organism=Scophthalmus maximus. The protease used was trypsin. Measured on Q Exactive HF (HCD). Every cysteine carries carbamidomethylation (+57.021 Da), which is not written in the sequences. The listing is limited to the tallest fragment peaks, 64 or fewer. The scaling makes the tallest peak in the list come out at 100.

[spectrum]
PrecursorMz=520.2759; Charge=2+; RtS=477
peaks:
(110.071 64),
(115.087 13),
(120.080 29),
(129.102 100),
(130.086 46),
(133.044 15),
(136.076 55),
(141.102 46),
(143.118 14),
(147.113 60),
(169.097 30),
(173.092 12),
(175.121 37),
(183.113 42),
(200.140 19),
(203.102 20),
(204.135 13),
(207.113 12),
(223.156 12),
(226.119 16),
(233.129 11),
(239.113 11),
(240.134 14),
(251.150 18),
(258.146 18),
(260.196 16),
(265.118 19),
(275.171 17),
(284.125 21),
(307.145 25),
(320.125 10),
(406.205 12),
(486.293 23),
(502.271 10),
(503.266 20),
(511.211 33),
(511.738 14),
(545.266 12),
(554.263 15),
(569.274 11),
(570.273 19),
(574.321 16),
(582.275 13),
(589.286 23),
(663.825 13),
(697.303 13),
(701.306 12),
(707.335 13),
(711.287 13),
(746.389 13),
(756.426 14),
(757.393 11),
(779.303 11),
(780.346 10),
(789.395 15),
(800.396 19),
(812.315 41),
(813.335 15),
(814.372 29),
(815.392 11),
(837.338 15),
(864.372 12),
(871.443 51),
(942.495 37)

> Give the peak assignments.
y1 = 147.11 | y2 = 260.20 | y4 = 486.29 | y7 = 756.43 | y8 = 871.44 | y9 = 942.50 | b2 = 169.10 | b3 = 284.13 | b6 = 554.26 | b8 = 780.35 | y1-H2O = 129.10 | y1-NH3 = 130.09 | a2 = 141.10

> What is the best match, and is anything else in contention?
1. PADAAQPEIK (prob. 99%)

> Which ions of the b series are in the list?
b2, b3, b6 and b8.